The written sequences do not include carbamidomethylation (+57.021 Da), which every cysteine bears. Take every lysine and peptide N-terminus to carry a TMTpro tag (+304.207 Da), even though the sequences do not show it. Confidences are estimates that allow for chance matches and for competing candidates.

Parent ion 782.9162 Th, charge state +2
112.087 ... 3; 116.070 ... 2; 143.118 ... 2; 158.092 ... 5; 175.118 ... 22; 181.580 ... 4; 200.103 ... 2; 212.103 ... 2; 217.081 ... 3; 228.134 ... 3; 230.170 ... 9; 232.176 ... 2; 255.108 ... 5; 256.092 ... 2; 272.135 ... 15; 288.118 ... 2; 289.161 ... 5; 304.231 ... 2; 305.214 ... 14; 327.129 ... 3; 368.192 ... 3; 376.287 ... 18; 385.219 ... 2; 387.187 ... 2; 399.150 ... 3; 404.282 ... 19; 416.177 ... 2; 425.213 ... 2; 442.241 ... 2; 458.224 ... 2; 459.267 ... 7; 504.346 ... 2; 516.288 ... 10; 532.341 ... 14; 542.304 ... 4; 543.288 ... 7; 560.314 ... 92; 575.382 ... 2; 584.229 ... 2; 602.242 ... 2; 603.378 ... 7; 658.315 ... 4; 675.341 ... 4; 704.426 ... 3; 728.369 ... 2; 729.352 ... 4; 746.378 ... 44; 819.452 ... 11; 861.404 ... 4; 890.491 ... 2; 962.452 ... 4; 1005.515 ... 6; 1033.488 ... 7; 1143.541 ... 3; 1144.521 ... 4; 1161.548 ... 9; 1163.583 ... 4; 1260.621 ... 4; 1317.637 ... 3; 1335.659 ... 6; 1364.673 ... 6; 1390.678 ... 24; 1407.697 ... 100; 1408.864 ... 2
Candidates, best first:
1) VQATDADTGLNR, 99%
Mods: only the fixed ones
Calculated monoisotopic mass: 1563.8177 Da
Precursor mass error: +0.1 ppm
Cleavages seen: 11 of 11
Species: Mus musculus
Fragment matches:
  112.087 imm(R-NH3)
  158.092 y1-NH3
  175.118 y1
  200.103 internal QA
  217.081 internal TD
  228.134 internal LN
  272.135 y2-NH3
  288.118 internal ATD
  289.161 y2
  305.214 intact tag
  376.287 a1
  385.219 y3-NH3
  387.187 internal DTGL
  404.282 b1
  416.177 internal QATD
  442.241 y4-NH3
  459.267 y4
  504.346 a2
  532.341 b2
  542.304 y5-H2O
  543.288 y5-NH3
  560.314 y5
  575.382 a3
  603.378 b3
  658.315 y6-NH3
  675.341 y6
  704.426 b4
  728.369 y7-H2O
  729.352 y7-NH3
  746.378 y7
  819.452 b5
  861.404 y8
  890.491 b6
  962.452 y9
  1005.515 b7
  1033.488 y10
  1143.541 y11-H2O
  1144.521 y11-NH3
  1161.548 y11
  1163.583 b9

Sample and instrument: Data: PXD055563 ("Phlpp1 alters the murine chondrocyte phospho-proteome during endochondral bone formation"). The sample was obtained from Mus musculus. Sample details: material: chondrocytes; extract: total protein (unenriched); fraction: 04. The peptides come from proteins digested with trypsin. Analysis was carried out on Orbitrap Fusion Lumos.